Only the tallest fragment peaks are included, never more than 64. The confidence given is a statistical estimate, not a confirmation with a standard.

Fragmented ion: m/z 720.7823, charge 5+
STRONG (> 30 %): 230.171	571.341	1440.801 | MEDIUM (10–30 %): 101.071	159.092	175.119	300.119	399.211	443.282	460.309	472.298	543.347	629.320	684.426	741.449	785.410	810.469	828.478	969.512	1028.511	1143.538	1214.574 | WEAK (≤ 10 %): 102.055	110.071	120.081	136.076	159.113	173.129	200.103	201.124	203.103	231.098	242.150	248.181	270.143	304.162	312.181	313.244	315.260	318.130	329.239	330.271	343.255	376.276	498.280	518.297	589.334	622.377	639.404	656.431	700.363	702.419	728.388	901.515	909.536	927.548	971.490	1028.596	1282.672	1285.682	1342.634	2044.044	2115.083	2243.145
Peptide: [TMT6plex]-VNQIGSVTESLQAC[Carbamidomethyl]K[TMT6plex]LAQAN[Deamidated]GWGVMVSHR
Estimated confidence: 99%
Modifications: a TMT 6/10/11-plex tag on the N-terminus, carbamidomethylation on C14, a TMT 6/10/11-plex tag on K15 and deamidation on N20
Formula: C149[13C]8H257N43[15N]2O47S2
Theoretical neutral mass: 3598.8754 Da
Explained intensity: 68%
Cleavages seen: 23 of 28
From protein: Alpha-enolase (ENO1, P06733)
Organism: Homo sapiens
Neutral mass: 3598.875 Da
Order not shown by the fragments: E9-L11, C14-A17
Peak annotations: [(571.341, "b3"), (230.171, "whole tag"), (1028.511, "y9"), (828.478, "b6"), (810.469, "b6-H2O"), (684.426, "b4"), (785.410, "y7"), (175.119, "y1"), (629.320, "y5"), (741.449, "b5"), (1143.538, "y10"), (443.282, "b2"), (543.347, "a3"), (159.092, "immonium W"), (1214.574, "y11"), (101.071, "immonium Q"), (399.211, "y3"), (300.119, "int. TES-H2O"), (329.239, "b1"), (110.071, "immonium H"), (231.098, "int. TE"), (201.124, "int. VT"), (173.129, "int. VT-CO"), (498.280, "y4"), (318.130, "int. TES"), (2115.083, "y17"), (702.419, "int. AC[Carbamidomethyl]K[TMT6plex]L"), (200.103, "int. QA"), (927.548, "b7"), (203.103, "int. TE-CO"), (656.431, "a4"), (312.181, "y2"), (589.334, "int. AC[Carbamidomethyl]K[TMT6plex]"), (909.536, "b7-H2O"), (1028.596, "b8"), (518.297, "int. C[Carbamidomethyl]K[TMT6plex]"), (2044.044, "y16"), (102.055, "immonium E"), (971.490, "y8"), (1342.634, "y12"), (242.150, "int. QI"), (728.388, "y6"), (2243.145, "y18")]

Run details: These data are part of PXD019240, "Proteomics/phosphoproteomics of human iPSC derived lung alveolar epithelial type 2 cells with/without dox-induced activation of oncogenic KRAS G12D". Sample from Homo sapiens. Conditions of this sample: strain: iPSC line with NKX2-1 GFP and SFTPC tdTomato reporters; material: iPSC-derived alveolar epithelial type 2 cells; genotype: doxycycline-inducible KRAS G12D in AAVS1; extract: whole proteome; tmt mix: doxycycline vs vehicle. Proteolysis: trypsin. MS/MS acquired on Q Exactive HF-X. Note that fragments of known charge are reported as if singly charged.